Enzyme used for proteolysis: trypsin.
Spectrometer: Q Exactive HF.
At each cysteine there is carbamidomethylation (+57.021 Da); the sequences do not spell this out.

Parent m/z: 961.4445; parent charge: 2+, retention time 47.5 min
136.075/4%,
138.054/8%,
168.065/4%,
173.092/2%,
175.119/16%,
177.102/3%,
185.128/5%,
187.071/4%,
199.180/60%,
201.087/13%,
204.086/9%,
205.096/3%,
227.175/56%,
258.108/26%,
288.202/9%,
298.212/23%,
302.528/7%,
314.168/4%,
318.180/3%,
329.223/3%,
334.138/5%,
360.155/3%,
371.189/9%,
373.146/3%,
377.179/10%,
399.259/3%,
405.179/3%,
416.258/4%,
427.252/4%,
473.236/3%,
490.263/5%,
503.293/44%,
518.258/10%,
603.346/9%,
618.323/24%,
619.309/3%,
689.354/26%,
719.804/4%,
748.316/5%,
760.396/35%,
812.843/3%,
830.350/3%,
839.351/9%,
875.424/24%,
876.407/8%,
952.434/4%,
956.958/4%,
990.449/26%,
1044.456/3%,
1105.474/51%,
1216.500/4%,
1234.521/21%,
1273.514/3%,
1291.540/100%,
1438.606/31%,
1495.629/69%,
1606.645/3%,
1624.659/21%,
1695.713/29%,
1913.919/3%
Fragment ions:
- 1291.540: y12
- 1495.629: y14
- 199.180: a2
- 227.175: b2
- 1105.474: y10
- 503.293: y4
- 760.396: y7
- 1438.606: y13
- 1695.713: y16
- 990.449: y9
- 689.354: y6
- 258.108: int. AEG
- 618.323: y5
- 875.424: y8
- 298.212: b3
- 1234.521: y11
- 1624.659: y15
- 175.119: y1
- 201.087: int. AE
- 839.351: y16-H2O(2+)
- 371.189: int. IAEG
- 288.202: y2
- 334.138: int. EGF
- 748.316: y14(2+)
- 185.128: int. IA
- 1216.500: y11-H2O
- 314.168: int. IAE
- 416.258: y3
- 187.071: int. EG
- 427.252: b4
- 719.804: y13(2+)
- 952.434: precursor-H2O(2+)
- 399.259: a4
- 1606.645: y15-H2O
- 812.843: y15(2+)
- 177.102: int. GF-CO
- 1273.514: y12-H2O
- 205.096: int. GF
- 405.179: int. AEGF
- 173.092: int. AE-CO
Peptide call: LIAEGFGEDDDAADSQLR
Certainty: firm
Calculated mass: 1920.8701 Da; Bonds covered: 16 of 17; Neutral mass: 1920.874 Da; Residues the ladder does not order: none